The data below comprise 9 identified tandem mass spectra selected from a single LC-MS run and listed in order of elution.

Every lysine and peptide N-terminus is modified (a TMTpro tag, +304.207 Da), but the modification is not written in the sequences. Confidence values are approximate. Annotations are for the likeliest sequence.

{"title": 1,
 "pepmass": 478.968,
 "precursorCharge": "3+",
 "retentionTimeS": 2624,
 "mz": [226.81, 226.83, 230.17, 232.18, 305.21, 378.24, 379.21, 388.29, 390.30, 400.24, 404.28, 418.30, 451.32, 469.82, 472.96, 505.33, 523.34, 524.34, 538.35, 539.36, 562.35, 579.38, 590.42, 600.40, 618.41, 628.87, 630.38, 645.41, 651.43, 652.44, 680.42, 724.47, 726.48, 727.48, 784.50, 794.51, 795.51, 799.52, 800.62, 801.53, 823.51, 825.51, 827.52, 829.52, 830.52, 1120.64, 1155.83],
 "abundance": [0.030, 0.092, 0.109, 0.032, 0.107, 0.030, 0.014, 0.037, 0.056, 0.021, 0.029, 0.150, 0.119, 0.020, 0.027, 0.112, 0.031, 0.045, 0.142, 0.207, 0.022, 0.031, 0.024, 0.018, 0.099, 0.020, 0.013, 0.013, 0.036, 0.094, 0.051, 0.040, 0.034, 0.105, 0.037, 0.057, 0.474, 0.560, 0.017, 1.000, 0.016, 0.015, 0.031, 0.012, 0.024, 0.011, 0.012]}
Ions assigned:
451.32 y1+
579.38 y2+
680.42 y3+
404.28 b1+
505.33 b2+
618.41 b3+
378.24 b4++
562.35 y2-NH3+
400.24 y4-H2O++
600.40 b3-H2O+
590.42 a3+
472.96 prec-H2O+++
305.21 cleaved tag
Best match: VTLHTQK
ID confidence: 0.90
Chemical formula: C52[13C]14H113N13[15N]4O17; Calculated monoisotopic mass: 1433.8851 Da; Matched intensity: 16%; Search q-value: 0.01; From protein: Chaperone protein HtpG (htpG, P61184); Residues the ladder does not order: none

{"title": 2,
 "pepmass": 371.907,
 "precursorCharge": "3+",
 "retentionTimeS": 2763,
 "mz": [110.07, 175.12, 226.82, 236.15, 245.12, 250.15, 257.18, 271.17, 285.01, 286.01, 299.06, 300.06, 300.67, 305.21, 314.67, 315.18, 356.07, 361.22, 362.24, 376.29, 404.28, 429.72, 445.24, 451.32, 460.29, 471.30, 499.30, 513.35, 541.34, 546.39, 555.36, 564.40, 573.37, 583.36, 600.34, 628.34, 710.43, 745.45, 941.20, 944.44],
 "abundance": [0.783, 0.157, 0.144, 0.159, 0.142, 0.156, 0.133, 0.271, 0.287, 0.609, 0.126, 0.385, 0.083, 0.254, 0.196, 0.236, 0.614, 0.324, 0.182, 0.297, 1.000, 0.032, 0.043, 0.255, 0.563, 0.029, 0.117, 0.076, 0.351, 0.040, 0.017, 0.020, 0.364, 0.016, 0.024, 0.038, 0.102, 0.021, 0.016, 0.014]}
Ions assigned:
175.12 y1+
361.22 y3+
460.29 y4+
573.37 y5+
710.43 y6+
404.28 b1+
541.34 b2+
271.17 b2++
245.12 y2-NH3+
555.36 y5-H2O+
376.29 a1+
513.35 a2+
110.07 immonium H
305.21 cleaved tag
Best match: VHLVVSR
ID confidence: 0.99
Chemical formula: C44[13C]7H89N13[15N]2O12; Calculated monoisotopic mass: 1112.6991 Da; Matched intensity: 54%; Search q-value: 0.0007; From protein: Large Ala/Glu-rich protein (Bd1169, Q6MNR9); Residues the ladder does not order: V5-S6

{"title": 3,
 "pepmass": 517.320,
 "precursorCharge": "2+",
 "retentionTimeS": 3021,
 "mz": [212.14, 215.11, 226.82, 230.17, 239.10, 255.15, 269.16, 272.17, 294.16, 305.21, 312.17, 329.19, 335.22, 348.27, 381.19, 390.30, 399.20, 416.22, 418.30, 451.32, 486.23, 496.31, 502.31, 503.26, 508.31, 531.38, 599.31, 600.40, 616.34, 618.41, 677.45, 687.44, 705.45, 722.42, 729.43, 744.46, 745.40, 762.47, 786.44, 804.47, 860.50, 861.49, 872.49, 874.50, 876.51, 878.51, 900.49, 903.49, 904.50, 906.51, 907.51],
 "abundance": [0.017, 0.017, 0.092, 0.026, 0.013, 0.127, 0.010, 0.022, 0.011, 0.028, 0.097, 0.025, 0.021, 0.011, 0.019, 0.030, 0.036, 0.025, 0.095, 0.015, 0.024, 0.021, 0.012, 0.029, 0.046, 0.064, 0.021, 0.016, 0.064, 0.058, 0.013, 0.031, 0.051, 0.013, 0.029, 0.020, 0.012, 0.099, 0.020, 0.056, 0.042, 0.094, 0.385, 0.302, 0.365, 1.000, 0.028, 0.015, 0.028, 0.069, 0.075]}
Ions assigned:
272.17 y2+
329.19 y3+
416.22 y4+
503.26 y5+
616.34 y6+
418.30 b1+
531.38 b2+
618.41 b3+
705.45 b4+
762.47 b5+
255.15 y2-NH3+
312.17 y3-NH3+
399.20 y4-NH3+
486.23 y5-NH3+
599.31 y6-NH3+
600.40 b3-H2O+
687.44 b4-H2O+
744.46 b5-H2O+
390.30 a1+
677.45 a4+
508.31 prec-H2O++
305.21 cleaved tag
Best match: LLSSGPR
ID confidence: 0.99
Chemical formula: C39[13C]7H81N11[15N]2O13; Calculated monoisotopic mass: 1032.6252 Da; Matched intensity: 27%; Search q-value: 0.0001; From protein: Aspartate ammonia-lyase (aspA, Q6MJC4); Residues the ladder does not order: P6-R7

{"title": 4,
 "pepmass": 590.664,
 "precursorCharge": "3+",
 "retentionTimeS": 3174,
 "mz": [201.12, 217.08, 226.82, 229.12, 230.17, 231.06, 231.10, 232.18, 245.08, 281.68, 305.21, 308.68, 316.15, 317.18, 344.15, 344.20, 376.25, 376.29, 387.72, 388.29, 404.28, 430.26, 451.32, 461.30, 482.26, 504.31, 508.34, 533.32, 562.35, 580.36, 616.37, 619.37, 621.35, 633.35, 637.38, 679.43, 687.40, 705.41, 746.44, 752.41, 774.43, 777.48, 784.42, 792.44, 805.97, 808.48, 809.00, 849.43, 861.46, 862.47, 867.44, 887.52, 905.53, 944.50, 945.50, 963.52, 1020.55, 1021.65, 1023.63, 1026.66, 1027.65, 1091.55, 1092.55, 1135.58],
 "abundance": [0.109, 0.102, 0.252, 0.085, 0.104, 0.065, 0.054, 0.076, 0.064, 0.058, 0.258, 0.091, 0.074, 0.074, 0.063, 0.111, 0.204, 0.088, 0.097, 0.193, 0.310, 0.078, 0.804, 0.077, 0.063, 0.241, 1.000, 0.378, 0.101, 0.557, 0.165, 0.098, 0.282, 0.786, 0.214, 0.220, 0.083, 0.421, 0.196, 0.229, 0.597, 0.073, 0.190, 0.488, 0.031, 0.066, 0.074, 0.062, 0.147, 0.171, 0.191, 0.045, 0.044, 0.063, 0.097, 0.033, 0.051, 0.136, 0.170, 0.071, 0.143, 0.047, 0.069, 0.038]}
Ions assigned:
451.32 y1+
580.36 y2+
679.43 y3+
808.48 y4+
376.25 b1+
504.31 b2+
633.35 b3+
746.44 b4+
861.46 b5+
1091.55 b7+
562.35 y2-H2O+
281.68 y2-H2O++
944.50 b6-H2O+
305.21 cleaved tag
Best match: AQEIDTEVEK
ID confidence: 0.99
Chemical formula: C64[13C]14H130N14[15N]4O27; Calculated monoisotopic mass: 1768.9704 Da; Matched intensity: 32%; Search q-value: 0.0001; From protein: ATP-dependent zinc metalloprotease FtsH 1 (ftsH1, Q6MLS7); Residues the ladder does not order: none

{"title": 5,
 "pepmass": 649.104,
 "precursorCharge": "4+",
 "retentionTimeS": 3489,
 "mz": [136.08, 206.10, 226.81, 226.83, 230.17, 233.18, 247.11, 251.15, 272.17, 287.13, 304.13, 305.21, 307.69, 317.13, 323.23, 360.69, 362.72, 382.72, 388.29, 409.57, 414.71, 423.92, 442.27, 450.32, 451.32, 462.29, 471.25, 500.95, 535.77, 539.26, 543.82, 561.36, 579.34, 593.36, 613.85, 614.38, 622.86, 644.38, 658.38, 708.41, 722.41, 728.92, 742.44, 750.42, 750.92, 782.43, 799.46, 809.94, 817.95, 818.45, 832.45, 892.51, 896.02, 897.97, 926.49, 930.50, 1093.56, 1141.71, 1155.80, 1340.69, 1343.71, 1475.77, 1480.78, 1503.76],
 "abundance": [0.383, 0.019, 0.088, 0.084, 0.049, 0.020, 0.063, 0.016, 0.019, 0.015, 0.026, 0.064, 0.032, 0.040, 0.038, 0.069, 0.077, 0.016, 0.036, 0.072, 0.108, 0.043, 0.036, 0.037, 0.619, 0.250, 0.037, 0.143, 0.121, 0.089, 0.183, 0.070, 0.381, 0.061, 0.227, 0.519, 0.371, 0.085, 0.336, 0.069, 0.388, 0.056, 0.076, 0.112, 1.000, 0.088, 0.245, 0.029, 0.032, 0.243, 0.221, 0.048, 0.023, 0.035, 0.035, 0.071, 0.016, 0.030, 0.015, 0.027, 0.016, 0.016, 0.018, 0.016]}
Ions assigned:
451.32 y1+
614.38 y2+
307.69 y2++
742.44 y3+
799.46 y4+
930.50 y5+
1093.56 y6+
462.29 b3++
543.82 b4++
579.34 b5++
622.86 b6++
658.38 b7++
722.41 b8++
750.92 b9++
832.45 b10++
897.97 b11++
926.49 b12++
782.43 y4-NH3+
613.85 b6-H2O++
287.13 SAQ internal
317.13 MGQ internal
136.08 immonium Y
305.21 cleaved tag
Best match: AKDYASAQGYMGQYK
ID confidence: 0.99
Chemical formula: C98[13C]21H184N22[15N]6O33S; Calculated monoisotopic mass: 2592.3828 Da; Matched intensity: 71%; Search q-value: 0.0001; From protein: Histidinol-phosphate aminotransferase (hisC, P60998); Residues the ladder does not order: A1-D3

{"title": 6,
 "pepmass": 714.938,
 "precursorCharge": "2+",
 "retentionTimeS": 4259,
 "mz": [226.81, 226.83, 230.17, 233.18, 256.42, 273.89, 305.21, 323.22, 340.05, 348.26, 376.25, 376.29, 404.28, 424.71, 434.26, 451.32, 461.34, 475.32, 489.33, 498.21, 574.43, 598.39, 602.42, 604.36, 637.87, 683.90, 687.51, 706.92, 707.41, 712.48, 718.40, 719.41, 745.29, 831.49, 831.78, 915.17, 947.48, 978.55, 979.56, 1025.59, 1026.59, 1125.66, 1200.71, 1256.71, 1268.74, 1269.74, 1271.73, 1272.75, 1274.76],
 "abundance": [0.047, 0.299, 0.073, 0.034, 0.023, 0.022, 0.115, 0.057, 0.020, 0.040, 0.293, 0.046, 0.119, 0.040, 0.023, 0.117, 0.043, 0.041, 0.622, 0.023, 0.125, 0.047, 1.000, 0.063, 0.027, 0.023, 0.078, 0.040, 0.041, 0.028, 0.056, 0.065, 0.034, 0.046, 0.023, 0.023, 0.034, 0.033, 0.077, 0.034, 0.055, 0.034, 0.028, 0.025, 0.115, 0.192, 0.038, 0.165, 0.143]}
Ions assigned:
451.32 y1+
598.39 y2+
1025.59 y6+
404.28 b1+
475.32 b2+
604.36 b3+
718.40 b4+
831.49 b5+
978.55 b6+
376.29 a1+
305.21 cleaved tag
Best match: VAENLFK
ID confidence: 0.90
Chemical formula: C54[13C]14H111N11[15N]4O17; Calculated monoisotopic mass: 1427.8633 Da; Matched intensity: 15%; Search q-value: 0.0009; From protein: Xanthine dehydrogenase (xdhA, Q6MJY3); Residues the ladder does not order: none

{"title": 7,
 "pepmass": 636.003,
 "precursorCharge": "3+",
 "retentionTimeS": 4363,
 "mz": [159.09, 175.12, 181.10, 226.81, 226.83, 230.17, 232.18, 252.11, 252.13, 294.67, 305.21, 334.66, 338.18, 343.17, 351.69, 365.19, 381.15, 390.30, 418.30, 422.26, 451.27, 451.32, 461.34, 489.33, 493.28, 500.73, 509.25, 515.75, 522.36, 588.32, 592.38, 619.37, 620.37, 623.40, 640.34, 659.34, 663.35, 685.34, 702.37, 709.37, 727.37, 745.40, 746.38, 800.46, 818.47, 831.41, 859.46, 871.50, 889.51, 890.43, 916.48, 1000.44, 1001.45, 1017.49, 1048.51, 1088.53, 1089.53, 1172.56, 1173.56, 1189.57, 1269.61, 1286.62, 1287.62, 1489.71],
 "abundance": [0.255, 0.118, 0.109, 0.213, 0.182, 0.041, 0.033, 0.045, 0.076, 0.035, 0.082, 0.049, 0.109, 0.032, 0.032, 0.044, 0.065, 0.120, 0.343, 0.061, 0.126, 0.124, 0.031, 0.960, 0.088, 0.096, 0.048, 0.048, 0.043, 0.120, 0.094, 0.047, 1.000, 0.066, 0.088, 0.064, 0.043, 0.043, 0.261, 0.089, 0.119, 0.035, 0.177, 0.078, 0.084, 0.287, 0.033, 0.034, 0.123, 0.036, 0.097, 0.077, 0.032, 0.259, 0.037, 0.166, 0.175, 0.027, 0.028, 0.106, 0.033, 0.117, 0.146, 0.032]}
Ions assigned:
175.12 y1+
338.18 y2+
451.27 y3+
294.67 y4++
702.37 y5+
351.69 y5++
831.41 y6+
1017.49 y7+
509.25 y7++
1088.53 y8+
1189.57 y9+
1286.62 y10+
418.30 b1+
489.33 b2+
620.37 b3+
818.47 b5+
889.51 b6+
685.34 y5-NH3+
343.17 y5-NH3++
500.73 y7-NH3++
800.46 b5-H2O+
871.50 b6-H2O+
390.30 a1+
461.34 a2+
592.38 a3+
252.11 NH internal
365.19 NHI internal
381.15 ENH internal
159.09 immonium W
305.21 cleaved tag
1089.53 y8+ 13C
1287.62 y10+ 13C
Best match: IAMPTAWENHIYR
ID confidence: 0.99
Chemical formula: C81[13C]7H133N21[15N]2O22S; Calculated monoisotopic mass: 1904.9892 Da; Matched intensity: 70%; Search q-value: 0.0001; From protein: Putative phosphatidate cytidiltransferase (Bd2894, Q6MJ89); Residues the ladder does not order: none
Probably co-isolated: GMFSYTGLSAAQVDR/3 at m/z 636.33, with b2+ 493.28, b3+ 640.34, y6+ 659.34, b4+ 727.37, y7+ 746.38, y8+ 859.46, y9+ 916.48, b7+ 1048.51

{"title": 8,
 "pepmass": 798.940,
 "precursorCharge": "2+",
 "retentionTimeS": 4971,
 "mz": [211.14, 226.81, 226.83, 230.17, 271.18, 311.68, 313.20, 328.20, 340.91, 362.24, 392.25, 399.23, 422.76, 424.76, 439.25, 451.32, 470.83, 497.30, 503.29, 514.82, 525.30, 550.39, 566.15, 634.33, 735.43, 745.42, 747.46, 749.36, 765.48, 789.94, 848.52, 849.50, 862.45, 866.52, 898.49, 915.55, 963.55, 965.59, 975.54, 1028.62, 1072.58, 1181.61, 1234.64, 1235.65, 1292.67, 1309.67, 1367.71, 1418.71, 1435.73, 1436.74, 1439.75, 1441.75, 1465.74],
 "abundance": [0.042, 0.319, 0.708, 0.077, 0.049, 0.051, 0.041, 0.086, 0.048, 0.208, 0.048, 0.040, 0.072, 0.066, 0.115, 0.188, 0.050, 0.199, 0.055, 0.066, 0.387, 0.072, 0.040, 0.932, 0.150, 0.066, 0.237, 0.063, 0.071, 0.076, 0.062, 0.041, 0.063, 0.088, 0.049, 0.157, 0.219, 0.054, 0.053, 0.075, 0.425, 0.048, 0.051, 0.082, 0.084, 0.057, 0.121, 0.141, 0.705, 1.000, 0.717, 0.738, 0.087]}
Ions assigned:
503.29 y5+
634.33 y6+
749.36 y7+
862.45 y8+
975.54 y9+
1072.58 y10+
1235.65 y11+
362.24 b1+
525.30 b2+
735.43 b4+
848.52 b5+
963.55 b6+
1181.61 b8+
1309.67 b10+
271.18 y2-NH3+
328.20 y3-NH3+
399.23 y4-NH3+
1234.64 b9-H2O+
497.30 a2+
789.94 prec-H2O++
439.25 PLLD internal
Best match: GYPLLDMSAGLR
ID confidence: 0.99
Chemical formula: C65[13C]7H118N16[15N]2O20S; Calculated monoisotopic mass: 1595.8666 Da; Matched intensity: 35%; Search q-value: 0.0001; From protein: Hypothetical abductin-like protein (Bd0834, Q6MPL5); Residues the ladder does not order: A9-G10, L11-R12

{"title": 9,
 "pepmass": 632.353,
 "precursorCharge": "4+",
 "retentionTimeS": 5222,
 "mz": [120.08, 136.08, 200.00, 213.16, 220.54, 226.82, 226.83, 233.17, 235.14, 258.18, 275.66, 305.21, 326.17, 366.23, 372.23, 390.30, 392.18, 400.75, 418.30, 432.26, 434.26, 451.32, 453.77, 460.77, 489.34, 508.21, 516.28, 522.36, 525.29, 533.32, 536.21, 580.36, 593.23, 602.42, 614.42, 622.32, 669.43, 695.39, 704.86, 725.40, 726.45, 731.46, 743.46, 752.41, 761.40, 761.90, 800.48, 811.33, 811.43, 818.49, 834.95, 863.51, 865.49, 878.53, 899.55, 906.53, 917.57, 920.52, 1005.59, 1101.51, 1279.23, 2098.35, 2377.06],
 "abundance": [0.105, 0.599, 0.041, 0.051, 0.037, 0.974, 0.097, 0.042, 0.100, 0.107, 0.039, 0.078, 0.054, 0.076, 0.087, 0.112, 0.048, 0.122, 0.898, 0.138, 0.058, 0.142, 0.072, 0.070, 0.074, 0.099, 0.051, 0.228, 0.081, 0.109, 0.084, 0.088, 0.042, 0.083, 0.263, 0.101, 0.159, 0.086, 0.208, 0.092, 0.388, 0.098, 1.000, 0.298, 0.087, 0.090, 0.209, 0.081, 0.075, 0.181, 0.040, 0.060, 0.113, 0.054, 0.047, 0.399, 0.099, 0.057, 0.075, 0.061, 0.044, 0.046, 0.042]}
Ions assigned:
451.32 y1+
522.36 y2+
669.43 y3+
726.45 y4+
863.51 y5+
432.26 y5++
920.52 y6+
460.77 y6++
525.29 y7++
704.86 y10++
761.40 y11++
418.30 b1+
614.42 b3+
743.46 b4+
906.53 b5+
1005.59 b6+
516.28 y7-H2O++
622.32 y9-H2O++
390.30 a1+
878.53 a5+
213.16 VL internal
326.17 PVE internal
392.18 VEY internal
536.21 PDEGH internal
593.23 PDEGHG internal
120.08 immonium F
136.08 immonium Y
305.21 cleaved tag
761.90 y11++ 13C
Best match: IPVEYVLFPDEGHGFAK
ID confidence: 0.99
Chemical formula: C108[13C]14H182N22[15N]4O31; Calculated monoisotopic mass: 2525.3815 Da; Matched intensity: 59%; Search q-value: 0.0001; From protein: Dipeptidyl anminopeptidase (Bd2519, Q6MK90); Residues the ladder does not order: P2-V3, F8-D10
Probably co-isolated: IALESVLLGDKE/3 at m/z 632.38, with b2+ 489.34, y2+ 580.36, b3+ 602.42, b4+ 731.46, y4+ 752.41, b5+ 818.49, y5+ 865.49, b6+ 917.57

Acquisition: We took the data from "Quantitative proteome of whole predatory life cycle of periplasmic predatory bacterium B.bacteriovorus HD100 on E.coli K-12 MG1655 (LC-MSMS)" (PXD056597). The biological source of the sample is Bdellovibrio bacteriovorus HD100. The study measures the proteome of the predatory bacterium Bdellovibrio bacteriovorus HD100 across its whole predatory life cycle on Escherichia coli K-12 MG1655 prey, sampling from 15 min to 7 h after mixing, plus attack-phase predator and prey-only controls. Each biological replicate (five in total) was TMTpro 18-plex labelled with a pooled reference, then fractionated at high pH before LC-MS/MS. Sample conditions: strain: HD100 and K-12 MG1655; material: cell pellet; genotype: wild type; medium: Ca/HEPES buffer. For digestion, trypsin was used. Instrument: Orbitrap Fusion Lumos.